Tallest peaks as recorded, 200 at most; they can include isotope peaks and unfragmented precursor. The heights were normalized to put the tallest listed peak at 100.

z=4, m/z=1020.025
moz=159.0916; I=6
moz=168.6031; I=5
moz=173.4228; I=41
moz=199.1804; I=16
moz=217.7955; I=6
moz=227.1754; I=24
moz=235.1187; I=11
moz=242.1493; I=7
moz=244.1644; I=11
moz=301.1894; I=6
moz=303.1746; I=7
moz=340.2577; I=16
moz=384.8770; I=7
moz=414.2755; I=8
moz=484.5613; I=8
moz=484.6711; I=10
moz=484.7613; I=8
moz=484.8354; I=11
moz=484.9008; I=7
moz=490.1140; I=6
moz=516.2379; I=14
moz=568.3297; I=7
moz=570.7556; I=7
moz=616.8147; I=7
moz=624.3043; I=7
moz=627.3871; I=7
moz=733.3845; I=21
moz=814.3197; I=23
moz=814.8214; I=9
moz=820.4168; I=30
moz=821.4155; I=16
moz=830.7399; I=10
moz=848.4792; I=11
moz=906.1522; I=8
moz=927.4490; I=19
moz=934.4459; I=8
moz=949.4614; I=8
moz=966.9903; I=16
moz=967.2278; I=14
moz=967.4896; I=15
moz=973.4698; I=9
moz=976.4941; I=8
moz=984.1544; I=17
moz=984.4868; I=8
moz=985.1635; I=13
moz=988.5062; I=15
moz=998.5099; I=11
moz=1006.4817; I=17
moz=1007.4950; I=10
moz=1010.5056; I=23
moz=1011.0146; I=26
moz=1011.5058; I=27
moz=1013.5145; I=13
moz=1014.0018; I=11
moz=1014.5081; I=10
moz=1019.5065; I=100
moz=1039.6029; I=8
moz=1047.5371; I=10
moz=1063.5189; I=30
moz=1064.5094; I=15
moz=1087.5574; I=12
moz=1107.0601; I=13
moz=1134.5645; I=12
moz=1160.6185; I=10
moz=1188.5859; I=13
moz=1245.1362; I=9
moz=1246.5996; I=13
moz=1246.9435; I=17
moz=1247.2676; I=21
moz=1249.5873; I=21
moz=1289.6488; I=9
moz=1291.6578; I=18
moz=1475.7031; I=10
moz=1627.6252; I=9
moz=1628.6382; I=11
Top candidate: LLLPVDHVEGKEFSNETEHKVVDVIDAGWSGFDIGPK (prob. 90%)
Modified residues: none
Calculated monoisotopic mass: 4076.0531 Da
Matched intensity: 32%
Bonds covered: 11 of 36
Species: Enterocloster citroniae
Peak identities:
mz,ion
244.1644,y2
301.1894,y3
414.2755,y4
733.3845,y7
820.4168,y8
1006.4817,y9
1063.5189,y10
1134.5645,y11
1249.5873,y12
1246.5996,y34+++
227.1754,b2
340.2577,b3
1010.5056,b18-H2O++
199.1804,a2
159.0916,imm. W
821.4155,y8 isotope
1011.0146,b18-H2O++ isotope
1246.9435,y34+++ isotope
1247.2676,y34+++ 2nd isotope

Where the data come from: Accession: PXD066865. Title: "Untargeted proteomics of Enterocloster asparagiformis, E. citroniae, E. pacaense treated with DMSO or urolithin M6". Sample details: material: cell lysate; treatment: vehicle (DMSO); time: 4 h. Enzyme: trypsin. Tandem mass spectra were obtained on Orbitrap Fusion.